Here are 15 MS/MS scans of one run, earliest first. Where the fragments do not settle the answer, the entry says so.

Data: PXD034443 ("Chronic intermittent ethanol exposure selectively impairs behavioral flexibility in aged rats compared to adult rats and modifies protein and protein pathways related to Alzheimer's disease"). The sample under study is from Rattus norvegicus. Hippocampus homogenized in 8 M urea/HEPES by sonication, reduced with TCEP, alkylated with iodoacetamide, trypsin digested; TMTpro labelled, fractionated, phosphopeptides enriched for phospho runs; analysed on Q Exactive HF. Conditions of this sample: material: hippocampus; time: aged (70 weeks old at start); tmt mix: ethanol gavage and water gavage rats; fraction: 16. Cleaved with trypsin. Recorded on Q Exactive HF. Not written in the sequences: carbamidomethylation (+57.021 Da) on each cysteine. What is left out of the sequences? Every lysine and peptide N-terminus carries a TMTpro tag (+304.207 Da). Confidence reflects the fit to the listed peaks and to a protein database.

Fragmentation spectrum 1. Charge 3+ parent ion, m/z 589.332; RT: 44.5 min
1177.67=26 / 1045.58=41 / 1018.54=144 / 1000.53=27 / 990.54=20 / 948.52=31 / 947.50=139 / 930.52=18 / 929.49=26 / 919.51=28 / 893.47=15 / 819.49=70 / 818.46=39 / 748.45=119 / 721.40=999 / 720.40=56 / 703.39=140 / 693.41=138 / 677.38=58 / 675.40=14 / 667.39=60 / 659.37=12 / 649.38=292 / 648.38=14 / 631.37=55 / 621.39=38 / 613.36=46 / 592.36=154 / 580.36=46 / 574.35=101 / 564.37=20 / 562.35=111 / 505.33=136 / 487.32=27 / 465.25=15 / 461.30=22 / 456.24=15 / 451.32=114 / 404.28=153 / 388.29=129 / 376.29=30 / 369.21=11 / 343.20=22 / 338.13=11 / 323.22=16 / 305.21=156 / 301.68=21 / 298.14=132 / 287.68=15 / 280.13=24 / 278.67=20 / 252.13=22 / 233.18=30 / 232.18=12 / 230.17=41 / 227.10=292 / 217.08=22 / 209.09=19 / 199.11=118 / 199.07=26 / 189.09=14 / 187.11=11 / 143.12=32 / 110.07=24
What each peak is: 451.32 [y1 +K]; 580.36 [y2 +E]; 649.38 [y3 +S(-h2o)]; 748.45 [y4 +V]; 819.49 [y5 +A]; 1045.58 [y7 +PE]; 404.28 [b1 +V]; 505.33 [b2 +T]; 592.36 [b3 +S]; 721.40 [b4 +E]; 818.46 [b5 +P]; 947.50 [b6 +E]; 1018.54 [b7 +A]; 562.35 [y2-H2O]; 631.37 [y3-H2O]; 930.52 [y6-H2O]; 487.32 [b2-H2O]; 574.35 [b3-H2O]; 703.39 [b4-H2O]; 929.49 [b6-H2O]; 1000.53 [b7-H2O]; 376.29 [a1]; 564.37 [a3]; 693.41 [a4]; 919.51 [a6]; 990.54 [a7]; 189.09 [internal TS]; 199.07 [internal S(-h2o)E]; 199.11 [internal EP-CO]; 209.09 [internal EP-H2O]; 217.08 [internal SE]; 227.10 [internal EP]; 280.13 [internal PEA-H2O]; 298.14 [internal PEA]; 305.21 [whole tag]
Sequences that fit:
* VTSEPEAVS(-h2o)EK | strong
Chemical formula: C65[13C]14H130N14[15N]4O26; Theoretical neutral mass: 1764.9755 Da

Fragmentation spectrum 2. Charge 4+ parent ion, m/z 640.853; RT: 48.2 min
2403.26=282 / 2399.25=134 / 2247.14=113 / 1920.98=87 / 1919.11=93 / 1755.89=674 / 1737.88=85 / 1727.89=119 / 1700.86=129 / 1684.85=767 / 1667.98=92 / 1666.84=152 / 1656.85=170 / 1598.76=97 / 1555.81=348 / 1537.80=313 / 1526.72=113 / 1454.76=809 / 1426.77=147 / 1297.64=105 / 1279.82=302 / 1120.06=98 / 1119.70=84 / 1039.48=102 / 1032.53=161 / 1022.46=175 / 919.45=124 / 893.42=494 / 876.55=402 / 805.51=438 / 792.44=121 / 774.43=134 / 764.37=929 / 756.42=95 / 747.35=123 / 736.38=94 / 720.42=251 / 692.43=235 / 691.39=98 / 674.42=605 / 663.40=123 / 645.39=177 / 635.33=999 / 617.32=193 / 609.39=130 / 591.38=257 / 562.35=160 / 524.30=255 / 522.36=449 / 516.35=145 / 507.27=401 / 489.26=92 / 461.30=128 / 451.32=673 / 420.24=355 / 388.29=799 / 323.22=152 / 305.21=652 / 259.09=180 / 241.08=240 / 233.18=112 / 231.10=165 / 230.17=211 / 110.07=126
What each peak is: 451.32 [y1 +K]; 522.36 [y2 +A]; 609.39 [y3 +S]; 692.43 [y4 +T(-h2o)]; 805.51 [y5 +L]; 876.55 [y6 +A]; 1667.98 [y10]; 420.24 [b1 +D]; 507.27 [b2 +S]; 635.33 [b3 +Q]; 764.37 [b4 +E]; 893.42 [b5 +E]; 1022.46 [b6 +E]; 1454.76 [b7 +K]; 1555.81 [b8 +T]; 1684.85 [b9 +E]; 1755.89 [b10 +A]; 591.38 [y3-H2O]; 674.42 [y4-H2O]; 489.26 [b2-H2O]; 617.32 [b3-H2O]; 747.35 [b4-NH3]; 1537.80 [b8-H2O]; 1666.84 [b9-H2O]; 1737.88 [b10-H2O]; 736.38 [a4]; 1426.77 [a7]; 1656.85 [a9]; 1727.89 [a10]; 231.10 [internal TE]; 241.08 [internal EE-H2O]; 259.09 [internal EE]; 562.35 [internal EK]; 645.39 [internal EKT-H2O]; 663.40 [internal EKT]; 691.39 [internal EEK]; 792.44 [internal EEKT]; 305.21 [whole tag]
Sequences that fit:
* DSQEEEKTEALT(-h2o)SAK | moderate
* DSQEEEKTEALTS(-h2o)AK | very weak
The fragments leave the site open.

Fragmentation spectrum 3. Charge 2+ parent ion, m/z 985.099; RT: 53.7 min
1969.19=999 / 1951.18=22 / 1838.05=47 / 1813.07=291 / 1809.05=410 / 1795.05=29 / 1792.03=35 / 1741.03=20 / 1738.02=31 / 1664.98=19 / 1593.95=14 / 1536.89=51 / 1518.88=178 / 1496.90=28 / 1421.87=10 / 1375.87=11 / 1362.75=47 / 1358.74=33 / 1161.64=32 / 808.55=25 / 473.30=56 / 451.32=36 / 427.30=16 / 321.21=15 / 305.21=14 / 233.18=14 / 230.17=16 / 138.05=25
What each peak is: 451.32 [y1 +K]; 1161.64 [y7]; 1593.95 [y8 +K]; 808.55 [b2 +AK]; 1518.88 [b8]; 1969.19 [prec]; 305.21 [whole tag]
Sequences that fit:
* AKPSYLIDK plus a sodium ion in place of a proton (+21.982 Da), site not determined | weak

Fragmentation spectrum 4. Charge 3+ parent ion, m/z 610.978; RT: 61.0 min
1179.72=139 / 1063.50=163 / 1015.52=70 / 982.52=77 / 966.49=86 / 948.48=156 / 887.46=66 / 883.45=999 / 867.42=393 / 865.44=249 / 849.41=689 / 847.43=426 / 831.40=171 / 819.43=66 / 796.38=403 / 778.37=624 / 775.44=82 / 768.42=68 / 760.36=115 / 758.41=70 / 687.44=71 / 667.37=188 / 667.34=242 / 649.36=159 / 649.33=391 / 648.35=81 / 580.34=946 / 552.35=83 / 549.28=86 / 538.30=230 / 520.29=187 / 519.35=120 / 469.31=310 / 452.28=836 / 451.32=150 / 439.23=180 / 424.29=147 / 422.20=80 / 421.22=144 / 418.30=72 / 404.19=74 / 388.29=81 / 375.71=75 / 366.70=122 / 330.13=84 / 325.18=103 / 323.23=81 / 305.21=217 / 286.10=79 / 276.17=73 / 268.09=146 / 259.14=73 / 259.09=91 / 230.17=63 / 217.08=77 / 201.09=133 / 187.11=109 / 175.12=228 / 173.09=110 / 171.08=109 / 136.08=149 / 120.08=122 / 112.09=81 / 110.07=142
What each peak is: none
Sequences that fit: none found

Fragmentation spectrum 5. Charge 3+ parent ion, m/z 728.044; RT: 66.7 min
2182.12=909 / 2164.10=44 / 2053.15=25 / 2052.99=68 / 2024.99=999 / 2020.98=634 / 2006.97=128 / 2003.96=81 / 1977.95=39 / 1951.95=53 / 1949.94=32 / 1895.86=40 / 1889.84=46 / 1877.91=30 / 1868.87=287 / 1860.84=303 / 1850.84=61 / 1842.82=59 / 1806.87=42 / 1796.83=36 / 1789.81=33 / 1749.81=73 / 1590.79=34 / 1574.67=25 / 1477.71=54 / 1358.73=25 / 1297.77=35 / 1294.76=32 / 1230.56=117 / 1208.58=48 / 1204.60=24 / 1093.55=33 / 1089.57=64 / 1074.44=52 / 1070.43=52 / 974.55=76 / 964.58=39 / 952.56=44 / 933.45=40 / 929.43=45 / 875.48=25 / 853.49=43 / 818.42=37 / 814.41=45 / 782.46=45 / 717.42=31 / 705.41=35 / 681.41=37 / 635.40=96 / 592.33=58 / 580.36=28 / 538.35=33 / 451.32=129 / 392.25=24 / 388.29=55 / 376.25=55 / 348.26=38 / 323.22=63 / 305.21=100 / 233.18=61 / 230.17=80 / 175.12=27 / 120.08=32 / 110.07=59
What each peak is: 451.32 [y1 +K]; 580.36 [y2 +E]; 681.41 [y3 +T]; 782.46 [y4 +T]; 853.49 [y5 +A]; 952.56 [y6 +V]; 1089.57 [y7 +D(na)]; 1204.60 [y8 +D]; 1477.71 [y10 +CL]; 1590.79 [y11 +I]; 1806.87 [y13 +SE]; 376.25 [b1 +A]; 592.33 [b3 +SE]; 705.41 [b4 +I]; 1093.55 [b7 +CLD]; 1230.56 [b8 +D(na)]; 348.26 [a1]; 2182.12 [prec]; 305.21 [whole tag]
Sequences that fit:
* ASEICLDDVATTEK with a sodium ion in place of a proton (+21.982 Da); the site is not settled | weak

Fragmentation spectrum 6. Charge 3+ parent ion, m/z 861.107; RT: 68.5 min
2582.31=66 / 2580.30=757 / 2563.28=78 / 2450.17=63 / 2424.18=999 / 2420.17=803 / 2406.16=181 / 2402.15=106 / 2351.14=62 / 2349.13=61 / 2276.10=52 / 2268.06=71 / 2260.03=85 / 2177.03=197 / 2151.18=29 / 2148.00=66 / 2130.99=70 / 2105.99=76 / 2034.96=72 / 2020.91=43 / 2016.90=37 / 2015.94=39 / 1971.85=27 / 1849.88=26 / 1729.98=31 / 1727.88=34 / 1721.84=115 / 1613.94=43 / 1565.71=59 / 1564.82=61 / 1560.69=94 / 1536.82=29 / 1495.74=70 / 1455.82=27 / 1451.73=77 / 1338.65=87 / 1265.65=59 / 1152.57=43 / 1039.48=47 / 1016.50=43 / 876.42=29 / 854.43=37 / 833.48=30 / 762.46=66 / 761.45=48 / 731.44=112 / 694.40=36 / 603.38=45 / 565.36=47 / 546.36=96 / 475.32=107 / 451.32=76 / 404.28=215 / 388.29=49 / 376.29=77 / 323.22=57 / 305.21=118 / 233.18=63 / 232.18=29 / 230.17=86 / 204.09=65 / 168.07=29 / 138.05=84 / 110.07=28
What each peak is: 451.32 [y1 +K]; 565.36 [y2 +N]; 694.40 [y3 +E]; 854.43 [y4 +C]; 1495.74 [y9]; 1721.84 [y11 +PE]; 404.28 [b1 +V]; 475.32 [b2 +A]; 546.36 [b3 +A]; 603.38 [b4 +G]; 731.44 [b5 +Q]; 1338.65 [b10]; 1451.73 [b11 +L]; 1564.82 [b12 +L]; 1727.88 [b13 +Y]; 2130.99 [b16 +CEN]; 376.29 [a1]; 1536.82 [a12]; 305.21 [whole tag]
Sequences that fit:
* VAAGQEPETELLYCENK plus a sodium ion in place of a proton (+21.982 Da), site not determined | strong

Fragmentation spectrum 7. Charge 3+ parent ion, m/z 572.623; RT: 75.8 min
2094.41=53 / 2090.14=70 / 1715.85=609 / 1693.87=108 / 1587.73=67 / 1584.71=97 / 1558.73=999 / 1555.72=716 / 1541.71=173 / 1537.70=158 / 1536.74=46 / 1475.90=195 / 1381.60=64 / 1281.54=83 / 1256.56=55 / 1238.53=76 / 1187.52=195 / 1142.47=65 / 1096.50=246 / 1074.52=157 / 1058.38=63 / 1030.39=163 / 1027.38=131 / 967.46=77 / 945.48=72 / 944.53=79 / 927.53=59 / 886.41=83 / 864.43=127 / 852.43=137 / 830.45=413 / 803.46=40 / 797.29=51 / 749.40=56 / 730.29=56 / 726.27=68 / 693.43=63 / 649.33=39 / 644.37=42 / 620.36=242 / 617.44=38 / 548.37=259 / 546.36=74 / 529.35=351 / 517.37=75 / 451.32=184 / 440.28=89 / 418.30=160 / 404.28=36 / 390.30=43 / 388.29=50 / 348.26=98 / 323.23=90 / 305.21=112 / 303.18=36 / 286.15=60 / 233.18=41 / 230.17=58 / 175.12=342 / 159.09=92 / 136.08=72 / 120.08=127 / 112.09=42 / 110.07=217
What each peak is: 175.12 [y1 +R]; 303.18 [y2 +Q]; 529.35 [y4 +II]; 644.37 [y5 +D]; 830.45 [y6 +W]; 967.46 [y7 +D(na)]; 1096.50 [y8 +E]; 418.30 [b1 +I]; 620.36 [b3 +SD]; 749.40 [b4 +E]; 886.41 [b5 +D(na)]; 1187.52 [b7 +WD]; 286.15 [y2-NH3]; 1281.54 [y10-NH3]; 390.30 [a1]; 1715.85 [prec]; 112.09 [imm. R-NH3]; 159.09 [imm. W]; 305.21 [whole tag]
Sequences that fit:
* ISDEDWDIIQR + a sodium ion in place of a proton (+21.982 Da) (site open) | strong

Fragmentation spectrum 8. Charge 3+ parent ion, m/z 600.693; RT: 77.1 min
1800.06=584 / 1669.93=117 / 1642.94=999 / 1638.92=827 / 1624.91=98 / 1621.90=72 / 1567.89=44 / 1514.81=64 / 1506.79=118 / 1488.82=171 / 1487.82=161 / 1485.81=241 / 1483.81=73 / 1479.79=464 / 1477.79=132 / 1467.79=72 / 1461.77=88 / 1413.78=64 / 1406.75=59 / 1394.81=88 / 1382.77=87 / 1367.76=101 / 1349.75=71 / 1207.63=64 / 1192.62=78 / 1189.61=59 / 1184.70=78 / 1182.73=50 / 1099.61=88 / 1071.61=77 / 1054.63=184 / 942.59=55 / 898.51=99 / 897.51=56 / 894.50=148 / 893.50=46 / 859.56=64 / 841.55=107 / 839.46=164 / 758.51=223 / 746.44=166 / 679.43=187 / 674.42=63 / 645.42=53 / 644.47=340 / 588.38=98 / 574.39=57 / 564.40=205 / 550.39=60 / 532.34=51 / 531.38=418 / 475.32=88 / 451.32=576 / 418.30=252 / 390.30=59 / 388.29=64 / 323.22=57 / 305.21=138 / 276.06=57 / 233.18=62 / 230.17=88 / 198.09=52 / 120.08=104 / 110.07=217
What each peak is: none
Sequences that fit: unidentified

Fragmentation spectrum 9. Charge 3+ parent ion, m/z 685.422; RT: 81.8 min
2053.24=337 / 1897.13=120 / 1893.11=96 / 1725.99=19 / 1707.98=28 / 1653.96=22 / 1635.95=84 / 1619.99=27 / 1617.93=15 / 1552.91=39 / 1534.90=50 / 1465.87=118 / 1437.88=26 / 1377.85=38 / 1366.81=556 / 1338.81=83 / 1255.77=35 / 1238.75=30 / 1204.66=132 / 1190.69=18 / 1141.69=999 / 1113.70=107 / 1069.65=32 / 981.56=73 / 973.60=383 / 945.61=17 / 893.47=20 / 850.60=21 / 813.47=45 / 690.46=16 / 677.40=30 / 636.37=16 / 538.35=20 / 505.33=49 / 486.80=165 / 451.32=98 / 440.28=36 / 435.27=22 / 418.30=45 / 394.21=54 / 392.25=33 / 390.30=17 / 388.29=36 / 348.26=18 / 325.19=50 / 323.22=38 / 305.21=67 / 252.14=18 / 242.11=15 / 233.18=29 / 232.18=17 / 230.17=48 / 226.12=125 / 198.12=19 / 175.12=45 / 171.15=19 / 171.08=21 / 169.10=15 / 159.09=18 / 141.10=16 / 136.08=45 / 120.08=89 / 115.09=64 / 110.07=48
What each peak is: 175.12 [y1 +R]; 435.27 [y3 +LF]; 677.40 [y5 +IE]; 893.47 [y7 +SE]; 1204.66 [y10 +PTL]; 418.30 [b1 +L]; 850.60 [b2 +K]; 1377.85 [b7]; 1619.99 [b9 +IE]; 390.30 [a1]; 120.08 [imm. F]; 305.21 [whole tag]
Sequences that fit:
* LKPTLSEIELFR | moderate

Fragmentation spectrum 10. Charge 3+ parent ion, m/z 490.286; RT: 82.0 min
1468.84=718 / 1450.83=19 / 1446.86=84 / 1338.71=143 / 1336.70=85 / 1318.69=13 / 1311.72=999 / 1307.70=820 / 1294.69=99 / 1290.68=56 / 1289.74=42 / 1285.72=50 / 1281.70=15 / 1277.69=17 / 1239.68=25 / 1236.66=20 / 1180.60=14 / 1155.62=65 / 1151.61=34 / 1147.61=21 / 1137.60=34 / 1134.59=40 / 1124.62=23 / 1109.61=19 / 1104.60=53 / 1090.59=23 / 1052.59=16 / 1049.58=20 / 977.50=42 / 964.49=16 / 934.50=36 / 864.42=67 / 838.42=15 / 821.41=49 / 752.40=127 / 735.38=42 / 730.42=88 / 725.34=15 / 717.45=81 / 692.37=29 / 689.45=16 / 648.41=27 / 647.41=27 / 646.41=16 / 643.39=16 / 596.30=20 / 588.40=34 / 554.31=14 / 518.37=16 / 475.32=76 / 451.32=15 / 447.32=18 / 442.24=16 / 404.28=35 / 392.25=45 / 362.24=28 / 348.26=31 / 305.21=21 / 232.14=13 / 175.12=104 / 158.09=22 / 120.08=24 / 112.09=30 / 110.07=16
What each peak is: 175.12 [y1 +R]; 232.14 [y2 +G]; 643.39 [y6]; 730.42 [y7 +S]; 554.31 [y10^2 +LIE(na)]; 362.24 [b1 +G]; 475.32 [b2 +L]; 588.40 [b3 +I]; 1124.62 [b8]; 158.09 [y1-NH3]; 442.24 [y4-NH3]; 864.42 [y8-NH3]; 977.50 [y9-NH3]; 1090.59 [y10-NH3]; 447.32 [a2]; 1468.84 [prec]; 112.09 [imm. R-NH3]; 305.21 [whole tag]
Sequences that fit:
* GLIESALNLGR + a sodium ion in place of a proton (+21.982 Da) (site open) | weak

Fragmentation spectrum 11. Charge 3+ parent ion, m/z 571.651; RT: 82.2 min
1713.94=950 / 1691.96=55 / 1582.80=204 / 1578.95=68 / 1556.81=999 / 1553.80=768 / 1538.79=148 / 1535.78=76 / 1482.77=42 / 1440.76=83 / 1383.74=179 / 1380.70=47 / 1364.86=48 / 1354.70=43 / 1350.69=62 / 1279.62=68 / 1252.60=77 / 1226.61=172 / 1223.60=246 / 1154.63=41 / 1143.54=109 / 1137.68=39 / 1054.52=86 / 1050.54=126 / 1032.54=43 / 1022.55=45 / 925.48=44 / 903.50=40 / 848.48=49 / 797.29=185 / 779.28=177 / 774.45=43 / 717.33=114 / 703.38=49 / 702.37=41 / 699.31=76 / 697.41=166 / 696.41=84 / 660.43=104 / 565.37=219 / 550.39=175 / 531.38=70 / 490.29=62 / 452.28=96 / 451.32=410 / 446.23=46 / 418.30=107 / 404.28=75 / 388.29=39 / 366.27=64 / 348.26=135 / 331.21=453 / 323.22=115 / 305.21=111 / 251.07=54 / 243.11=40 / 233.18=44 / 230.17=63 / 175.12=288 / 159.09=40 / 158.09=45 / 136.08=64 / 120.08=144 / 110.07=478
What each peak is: 175.12 [y1 +R]; 331.21 [y3 +GV]; 446.23 [y4 +D]; 418.30 [b1 +L]; 531.38 [b2 +L]; 660.43 [b3 +E]; 1154.63 [b7]; 158.09 [y1-NH3]; 305.21 [whole tag]
Sequences that fit:
* LLEEETLIDGVR and a sodium ion in place of a proton (+21.982 Da), position not fixed by the fragments | weak

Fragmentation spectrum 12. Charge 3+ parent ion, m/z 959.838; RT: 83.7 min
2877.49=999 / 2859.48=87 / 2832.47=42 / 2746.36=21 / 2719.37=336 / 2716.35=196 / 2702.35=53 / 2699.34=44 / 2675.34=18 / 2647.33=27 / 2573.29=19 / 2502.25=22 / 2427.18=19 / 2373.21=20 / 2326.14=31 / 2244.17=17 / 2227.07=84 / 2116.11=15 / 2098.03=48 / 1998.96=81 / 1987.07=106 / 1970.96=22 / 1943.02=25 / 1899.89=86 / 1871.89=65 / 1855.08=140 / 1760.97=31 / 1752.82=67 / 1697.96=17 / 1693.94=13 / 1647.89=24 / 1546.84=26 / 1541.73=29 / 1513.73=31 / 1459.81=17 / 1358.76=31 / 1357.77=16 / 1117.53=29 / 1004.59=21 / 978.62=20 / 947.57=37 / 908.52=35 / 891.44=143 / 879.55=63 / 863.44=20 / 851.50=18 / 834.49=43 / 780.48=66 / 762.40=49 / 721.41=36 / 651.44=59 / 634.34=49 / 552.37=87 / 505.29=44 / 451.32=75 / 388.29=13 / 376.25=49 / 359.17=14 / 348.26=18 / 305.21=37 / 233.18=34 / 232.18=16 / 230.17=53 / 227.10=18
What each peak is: none
Sequences that fit: none found

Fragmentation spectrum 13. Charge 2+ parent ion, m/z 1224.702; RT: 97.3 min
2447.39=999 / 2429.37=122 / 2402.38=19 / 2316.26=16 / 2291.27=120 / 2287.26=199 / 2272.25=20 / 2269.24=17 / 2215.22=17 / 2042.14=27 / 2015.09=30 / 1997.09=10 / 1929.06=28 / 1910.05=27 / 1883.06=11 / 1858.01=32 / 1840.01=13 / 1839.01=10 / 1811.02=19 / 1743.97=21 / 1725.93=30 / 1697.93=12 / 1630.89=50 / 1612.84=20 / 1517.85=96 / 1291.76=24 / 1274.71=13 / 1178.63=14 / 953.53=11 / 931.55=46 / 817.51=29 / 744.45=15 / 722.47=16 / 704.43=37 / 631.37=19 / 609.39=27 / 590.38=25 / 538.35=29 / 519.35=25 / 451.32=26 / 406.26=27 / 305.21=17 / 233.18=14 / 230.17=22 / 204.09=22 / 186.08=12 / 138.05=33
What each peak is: 451.32 [y1 +K]; 538.35 [y2 +S]; 609.39 [y3 +A]; 722.47 [y4 +I]; 1517.85 [y11]; 406.26 [b1 +T]; 519.35 [b2 +L]; 590.38 [b3 +A]; 704.43 [b4 +N]; 817.51 [b5 +L]; 931.55 [b6 +N]; 1840.01 [b14]; 305.21 [whole tag]
Sequences that fit:
* TLANLNPESSLFIIASK with a sodium ion in place of a proton (+21.982 Da) (unlocalised) | strong

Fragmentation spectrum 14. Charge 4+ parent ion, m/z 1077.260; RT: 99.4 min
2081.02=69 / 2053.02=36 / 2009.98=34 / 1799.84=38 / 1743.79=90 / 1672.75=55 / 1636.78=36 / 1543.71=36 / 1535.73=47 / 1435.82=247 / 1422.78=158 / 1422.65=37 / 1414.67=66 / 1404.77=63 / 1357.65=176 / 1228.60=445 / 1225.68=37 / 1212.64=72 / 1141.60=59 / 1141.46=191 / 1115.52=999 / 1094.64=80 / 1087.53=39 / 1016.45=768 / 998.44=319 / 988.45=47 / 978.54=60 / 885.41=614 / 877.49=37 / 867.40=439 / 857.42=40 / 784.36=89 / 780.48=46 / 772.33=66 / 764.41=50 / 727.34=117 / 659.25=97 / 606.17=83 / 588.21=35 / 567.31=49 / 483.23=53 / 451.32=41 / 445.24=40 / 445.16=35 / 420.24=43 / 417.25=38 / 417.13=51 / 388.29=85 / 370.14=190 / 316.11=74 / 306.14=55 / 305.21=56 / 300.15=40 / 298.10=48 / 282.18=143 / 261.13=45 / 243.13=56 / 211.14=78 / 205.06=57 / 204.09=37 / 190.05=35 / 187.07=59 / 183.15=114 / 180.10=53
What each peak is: 370.14 [y3 +M(ox)GF]; 483.23 [y4 +I]; 1141.46 [y11]; 420.24 [b1 +D]; 567.31 [b2 +F]; 727.34 [b3 +C]; 784.36 [b4 +G]; 885.41 [b5 +T]; 1016.45 [b6 +M]; 1115.52 [b7 +V]; 1228.60 [b8 +I]; 1357.65 [b9 +E]; 1414.67 [b10 +G]; 1543.71 [b11 +E]; 1672.75 [b12 +E]; 1743.79 [b13 +A]; 306.14 [y3-CH4SO]; 1636.78 [y28-H2O^2]; 867.40 [b5-H2O]; 998.44 [b6-H2O]; 857.42 [a5]; 988.45 [a6]; 1087.53 [a7]; 183.15 [internal PI-CO]; 187.07 [internal EG]; 205.06 [internal M(ox)G]; 211.14 [internal PI]; 243.13 [internal IE]; 261.13 [internal IM(ox)]; 282.18 [internal API]; 298.10 [internal EGE-H2O]; 300.15 [internal IEG]; 316.11 [internal EGE]; 445.16 [internal EGEE]; 445.24 [internal TMVI]; 588.21 [internal PDGSCA]; 764.41 [internal DDTK]; 305.21 [whole tag]
Sequences that fit:
* DFCGTMVIEGEEAPIAYTLDDTKPDGSCAAIM(ox)GF | strong
Chemical formula: C174[13C]14H291N39[15N]4O63S4; Theoretical neutral mass: 4305.0123 Da

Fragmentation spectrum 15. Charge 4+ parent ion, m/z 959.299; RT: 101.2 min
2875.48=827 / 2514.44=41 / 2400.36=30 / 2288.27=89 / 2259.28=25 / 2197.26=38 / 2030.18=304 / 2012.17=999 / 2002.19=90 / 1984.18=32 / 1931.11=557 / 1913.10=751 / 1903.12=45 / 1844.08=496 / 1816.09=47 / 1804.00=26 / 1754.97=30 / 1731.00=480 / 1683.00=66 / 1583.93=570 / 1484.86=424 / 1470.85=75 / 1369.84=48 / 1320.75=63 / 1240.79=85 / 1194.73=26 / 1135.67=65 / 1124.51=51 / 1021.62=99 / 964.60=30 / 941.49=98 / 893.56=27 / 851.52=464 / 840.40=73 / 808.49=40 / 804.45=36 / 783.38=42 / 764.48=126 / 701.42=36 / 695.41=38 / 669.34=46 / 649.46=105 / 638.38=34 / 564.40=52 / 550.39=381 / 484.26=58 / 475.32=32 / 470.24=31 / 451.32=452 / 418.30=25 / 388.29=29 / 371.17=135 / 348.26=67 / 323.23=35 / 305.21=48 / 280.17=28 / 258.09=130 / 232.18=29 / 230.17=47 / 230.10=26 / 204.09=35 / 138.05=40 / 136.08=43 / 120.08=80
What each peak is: 451.32 [y1 +K]; 550.39 [y2 +V]; 649.46 [y3 +V]; 764.48 [y4 +D]; 851.52 [y5 +S]; 964.60 [y6 +I]; 1021.62 [y7 +G]; 1135.67 [y8 +N]; 1320.75 [y10 +GQ]; 1804.00 [y14]; 475.32 [b2 +GL]; 638.38 [b3 +Y]; 695.41 [b4 +G]; 808.49 [b5 +I]; 1240.79 [b6 +K]; 1369.84 [b7 +E]; 1484.86 [b8 +D]; 1583.93 [b9 +V]; 1731.00 [b10 +F]; 1844.08 [b11 +L]; 1931.11 [b12 +S]; 2030.18 [b13 +V]; 2400.36 [b16 +PCI]; 1913.10 [b12-H2O]; 2012.17 [b13-H2O]; 1816.09 [a11]; 1903.12 [a12]; 2002.19 [a13]; 230.10 [internal PC-CO]; 258.09 [internal PC]; 371.17 [internal PCI]; 484.26 [internal PCIL]; 669.34 [internal PCILGQ]; 120.08 [imm. F]; 136.08 [imm. Y]; 305.21 [whole tag]
Sequences that fit:
* GLYGIKEDVFLSVPCILGQNGISDVVK selected as M+1 | very strong
Chemical formula: C156[13C]21H289N35[15N]6O49S; Theoretical neutral mass: 3832.1630 Da